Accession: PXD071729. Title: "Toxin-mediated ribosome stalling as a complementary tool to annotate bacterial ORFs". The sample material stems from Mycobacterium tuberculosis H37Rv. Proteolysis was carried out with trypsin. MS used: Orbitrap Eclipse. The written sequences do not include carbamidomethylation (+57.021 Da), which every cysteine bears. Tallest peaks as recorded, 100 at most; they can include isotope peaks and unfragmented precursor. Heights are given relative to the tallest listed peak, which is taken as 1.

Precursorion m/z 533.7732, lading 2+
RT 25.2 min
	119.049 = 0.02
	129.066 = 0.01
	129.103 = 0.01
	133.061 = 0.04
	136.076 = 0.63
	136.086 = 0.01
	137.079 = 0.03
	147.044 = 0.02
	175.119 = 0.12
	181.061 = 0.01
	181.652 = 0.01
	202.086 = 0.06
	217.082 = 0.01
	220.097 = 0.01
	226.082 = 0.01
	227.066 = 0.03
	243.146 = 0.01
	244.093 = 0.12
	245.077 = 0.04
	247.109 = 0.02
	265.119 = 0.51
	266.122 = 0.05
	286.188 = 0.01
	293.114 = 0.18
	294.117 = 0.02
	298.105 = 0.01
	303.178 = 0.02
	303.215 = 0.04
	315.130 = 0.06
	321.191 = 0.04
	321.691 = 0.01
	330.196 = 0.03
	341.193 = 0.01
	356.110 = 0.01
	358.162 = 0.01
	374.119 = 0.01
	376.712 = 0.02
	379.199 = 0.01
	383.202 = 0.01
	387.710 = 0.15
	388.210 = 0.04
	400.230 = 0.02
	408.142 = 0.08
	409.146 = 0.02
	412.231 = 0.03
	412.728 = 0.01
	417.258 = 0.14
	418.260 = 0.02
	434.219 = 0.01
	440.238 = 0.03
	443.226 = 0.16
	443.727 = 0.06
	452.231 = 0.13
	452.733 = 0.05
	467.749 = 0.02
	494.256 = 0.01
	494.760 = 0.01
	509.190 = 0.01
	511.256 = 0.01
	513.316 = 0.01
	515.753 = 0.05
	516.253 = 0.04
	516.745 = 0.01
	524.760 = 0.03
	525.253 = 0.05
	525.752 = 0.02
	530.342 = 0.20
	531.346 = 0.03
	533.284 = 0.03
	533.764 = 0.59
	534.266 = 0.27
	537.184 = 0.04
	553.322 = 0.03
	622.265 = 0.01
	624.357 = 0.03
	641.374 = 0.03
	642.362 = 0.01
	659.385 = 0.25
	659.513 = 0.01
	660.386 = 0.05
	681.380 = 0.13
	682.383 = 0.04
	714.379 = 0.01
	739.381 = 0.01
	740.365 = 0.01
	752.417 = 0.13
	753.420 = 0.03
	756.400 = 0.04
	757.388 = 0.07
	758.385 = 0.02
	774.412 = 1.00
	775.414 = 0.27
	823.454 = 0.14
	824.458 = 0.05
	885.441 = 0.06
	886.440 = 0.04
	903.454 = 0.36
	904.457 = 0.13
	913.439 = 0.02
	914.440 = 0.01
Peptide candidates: {"DQAAGALHGAR": 0.99}
Mods: none | Formula: C43H71N17O15 | Calculated mass: 1065.5316 Da | Precursor mass error: +0.3 ppm | Intensity explained: 14% | Bond coverage: 8 of 10 | Protein's organism: Mycobacterium tuberculosis | Observed mass: 1065.532 Da
Assignments: y1+ = 175.119, b2-H2O+ = 226.082, b2-NH3+ = 227.066, b2+ = 244.093, b3-NH3+ = 298.105, y3+ = 303.178, b3+ = 315.130, y7++ = 341.193, y8++ = 376.712, y9++ = 412.231, y4+ = 440.238, y10-NH3++ = 467.749, y5+ = 553.322, y6+ = 624.357, y7+ = 681.380, y7+ isotope = 682.383, y8+ = 752.417, y8+ isotope = 753.420, y9+ = 823.454, y9+ isotope = 824.458
Probable co-eluting peptide: YEDEINKR, 2+, precursor 533.76. Ions: b2+ = 293.114, y2+ = 303.215, b3+ = 408.142, y3+ = 417.258, y4+ = 530.342, b4+ = 537.184, y5+ = 659.385, y6+ = 774.412, y7+ = 903.454